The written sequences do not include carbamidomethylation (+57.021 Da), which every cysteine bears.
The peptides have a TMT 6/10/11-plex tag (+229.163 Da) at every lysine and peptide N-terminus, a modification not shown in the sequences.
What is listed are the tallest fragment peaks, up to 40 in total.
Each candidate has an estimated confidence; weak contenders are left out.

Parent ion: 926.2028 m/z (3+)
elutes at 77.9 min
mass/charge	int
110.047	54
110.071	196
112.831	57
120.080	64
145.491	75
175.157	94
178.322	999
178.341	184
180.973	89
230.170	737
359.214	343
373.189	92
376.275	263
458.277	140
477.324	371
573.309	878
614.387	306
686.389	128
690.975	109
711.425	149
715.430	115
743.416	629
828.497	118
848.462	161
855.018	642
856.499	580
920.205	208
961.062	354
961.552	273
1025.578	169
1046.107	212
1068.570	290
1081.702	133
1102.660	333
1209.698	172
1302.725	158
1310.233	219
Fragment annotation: y1+ = 376.275 | y2+ = 477.324 | y3+ = 614.387 | y7+ = 1081.702 | y13++ = 855.018 | y15++ = 961.062 | y17++ = 1046.107 | y18++ = 1102.660 | y20++ = 1209.698 | b1+ = 359.214 | b2+ = 458.277 | b3+ = 573.309 | b4+ = 686.389 | b5+ = 743.416 | b6+ = 856.499 | b8+ = 1068.570 | b14++ = 848.462 | b16++ = 961.552 | b17++ = 1025.578 | prec-H2O+++ = 920.205 | immonium H = 110.071 | cleaved tag = 230.170
Best hit: EVDIGIPDATGRLEILQIHTK
Probability: 99%
Other possibilities: -
PTMs: only the fixed ones | Calculated mass: 2775.5900 Da | Precursor error: -1.2 ppm | Share of listed intensity explained: 74% | Cleavages seen: 13 of 20 | Protein: Transitional endoplasmic reticulum ATPase (VCP, P55072) | Residues: 366-386 | Species: Homo sapiens | Observed mass: 2775.587 Da

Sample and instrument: This sample is of Homo sapiens origin. The study tests whether reduced nicotinamide mononucleotide (NMNH) raises NAD+ and NADH more strongly than NMN and how it affects glycolysis, the TCA cycle and cell growth. Proteomics of human cultured cells treated with NMNH or control used TMT sixplex labelling, so each run holds a mix of conditions, apparently split into HPLC fractions. The digest was prepared with trypsin. The fragmentation method was HCD, and the measurements were made on Orbitrap Fusion Lumos.